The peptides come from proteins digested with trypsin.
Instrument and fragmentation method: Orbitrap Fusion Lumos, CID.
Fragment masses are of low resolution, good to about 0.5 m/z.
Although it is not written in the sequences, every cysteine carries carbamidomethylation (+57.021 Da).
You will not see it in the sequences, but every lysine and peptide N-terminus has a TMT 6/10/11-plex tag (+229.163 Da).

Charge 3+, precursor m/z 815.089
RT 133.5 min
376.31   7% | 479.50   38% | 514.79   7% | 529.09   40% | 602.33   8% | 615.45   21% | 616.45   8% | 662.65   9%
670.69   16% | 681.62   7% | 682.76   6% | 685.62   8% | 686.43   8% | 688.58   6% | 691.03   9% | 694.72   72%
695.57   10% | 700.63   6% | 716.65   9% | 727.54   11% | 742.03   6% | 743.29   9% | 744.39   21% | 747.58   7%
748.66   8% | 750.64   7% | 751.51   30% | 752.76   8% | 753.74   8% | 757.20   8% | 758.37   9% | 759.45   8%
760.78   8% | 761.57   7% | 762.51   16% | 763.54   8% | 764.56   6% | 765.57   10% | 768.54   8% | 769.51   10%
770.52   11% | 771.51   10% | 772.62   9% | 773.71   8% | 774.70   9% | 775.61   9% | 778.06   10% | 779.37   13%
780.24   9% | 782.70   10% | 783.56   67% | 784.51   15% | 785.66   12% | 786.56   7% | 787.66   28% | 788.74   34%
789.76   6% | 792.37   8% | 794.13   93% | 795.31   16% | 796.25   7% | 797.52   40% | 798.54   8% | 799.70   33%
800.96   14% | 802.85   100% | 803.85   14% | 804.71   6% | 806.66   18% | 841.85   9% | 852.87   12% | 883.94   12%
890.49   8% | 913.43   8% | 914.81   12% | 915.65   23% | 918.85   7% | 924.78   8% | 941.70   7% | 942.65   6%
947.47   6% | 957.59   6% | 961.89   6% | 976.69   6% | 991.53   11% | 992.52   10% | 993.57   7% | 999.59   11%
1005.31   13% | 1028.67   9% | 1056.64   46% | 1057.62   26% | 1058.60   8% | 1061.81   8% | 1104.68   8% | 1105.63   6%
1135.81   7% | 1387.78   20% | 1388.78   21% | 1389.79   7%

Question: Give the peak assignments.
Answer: 479.50 = b6++, 529.09 = b7++, 615.45 = y5, 616.45 = y5 isotope, 670.69 = b10++, 681.62 = b4, 694.72 = y12++, 762.51 = y6, 763.54 = y6 isotope, 799.70 = y14-H2O++, 841.85 = b13++, 890.49 = y7, 957.59 = b6, 991.53 = y8, 1005.31 = b16-H2O++, 1056.64 = b7, 1057.62 = b7 isotope, 1061.81 = b17-H2O++, 1104.68 = y9, 1105.63 = y9 isotope, 1387.78 = y12, 1388.78 = y12 isotope

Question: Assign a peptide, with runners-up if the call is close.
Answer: VQHSFEVPGELTQM[+15.9949]PTIER
Match probability: 98%